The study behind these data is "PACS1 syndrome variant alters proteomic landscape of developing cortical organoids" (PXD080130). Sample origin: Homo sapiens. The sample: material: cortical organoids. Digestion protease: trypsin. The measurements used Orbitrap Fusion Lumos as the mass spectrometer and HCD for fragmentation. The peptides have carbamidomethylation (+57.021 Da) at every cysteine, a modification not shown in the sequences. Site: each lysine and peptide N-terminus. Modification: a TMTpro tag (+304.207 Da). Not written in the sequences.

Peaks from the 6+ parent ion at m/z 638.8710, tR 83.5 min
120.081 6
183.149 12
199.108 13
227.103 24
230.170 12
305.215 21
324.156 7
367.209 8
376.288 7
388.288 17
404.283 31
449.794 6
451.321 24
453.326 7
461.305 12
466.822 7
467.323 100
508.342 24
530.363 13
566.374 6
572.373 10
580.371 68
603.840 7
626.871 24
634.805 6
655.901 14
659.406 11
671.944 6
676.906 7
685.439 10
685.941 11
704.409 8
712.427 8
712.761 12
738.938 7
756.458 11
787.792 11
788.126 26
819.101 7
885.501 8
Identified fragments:
mz,ion
199.108,internal PE-CO
227.103,internal PE
305.215,whole tag
324.156,internal PEP
376.288,a1
404.283,b1
451.321,y1
467.323,b3^2+
530.363,internal PK
580.371,b5^2+
655.901,y6^2+
659.406,internal KPE
685.439,b7^2+
685.941,b7^2+ 13C
738.938,y8-H3PO4^2+
756.458,internal PKPE
885.501,internal PEPKE
Plausible peptides: {"VPKPEPIPEPKEPS[Phospho]PEKNSK": 0.85}
Modified residues: phosphorylation on S14; Theoretical neutral mass: 3827.1917 Da; Intensity explained: 60%; Backbone bonds with an ion: 6 of 19; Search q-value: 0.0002; Protein: Serine/arginine repetitive matrix protein 1 (SRRM1, Q8IYB3); Neutral mass: 3827.182 Da